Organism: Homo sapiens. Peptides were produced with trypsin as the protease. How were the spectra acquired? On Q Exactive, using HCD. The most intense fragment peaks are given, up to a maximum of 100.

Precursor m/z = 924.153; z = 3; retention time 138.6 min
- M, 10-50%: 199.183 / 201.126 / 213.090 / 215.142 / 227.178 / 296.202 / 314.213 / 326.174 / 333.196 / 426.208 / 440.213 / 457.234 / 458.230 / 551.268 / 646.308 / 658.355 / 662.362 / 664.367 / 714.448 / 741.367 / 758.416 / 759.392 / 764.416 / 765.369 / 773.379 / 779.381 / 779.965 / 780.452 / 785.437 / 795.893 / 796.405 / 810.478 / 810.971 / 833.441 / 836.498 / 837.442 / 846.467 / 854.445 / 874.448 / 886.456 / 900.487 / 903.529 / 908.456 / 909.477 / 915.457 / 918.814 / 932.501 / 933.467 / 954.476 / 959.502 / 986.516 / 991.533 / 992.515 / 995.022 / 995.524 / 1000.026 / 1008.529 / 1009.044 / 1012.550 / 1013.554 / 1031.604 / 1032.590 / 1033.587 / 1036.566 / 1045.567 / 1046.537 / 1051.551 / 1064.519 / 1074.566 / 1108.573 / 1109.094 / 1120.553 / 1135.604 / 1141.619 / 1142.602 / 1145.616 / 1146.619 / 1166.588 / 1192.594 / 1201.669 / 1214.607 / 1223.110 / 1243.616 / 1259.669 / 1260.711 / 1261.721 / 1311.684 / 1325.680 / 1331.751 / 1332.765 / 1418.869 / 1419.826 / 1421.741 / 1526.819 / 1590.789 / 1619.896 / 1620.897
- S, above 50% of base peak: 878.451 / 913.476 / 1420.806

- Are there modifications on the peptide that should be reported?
  No, there is none to report.

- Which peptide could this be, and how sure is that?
  DPLNDNIATLLHQSSDKFVSELWK
Estimated probability: 99%
Not ruled out: n/a

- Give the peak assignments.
  333.196 = y2 | 662.362 = y5 | 1036.566 = y8 | 1325.680 = y11 | 1590.789 = y13 | 795.893 = y13^2 | 959.502 = y16^2 | 995.022 = y17^2 | 1051.551 = y18^2 | 1108.573 = y19^2 | 1223.110 = y21^2 | 213.090 = b2 | 326.174 = b3 | 440.213 = b4 | 900.487 = y15-NH3^2 | 986.516 = y17-NH3^2 | 1214.607 = y21-NH3^2 | 1046.537 = b19-NH3^2 | 995.524 = y17^2 M+1

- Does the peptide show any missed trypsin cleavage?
  Count: 1. Location: after K17.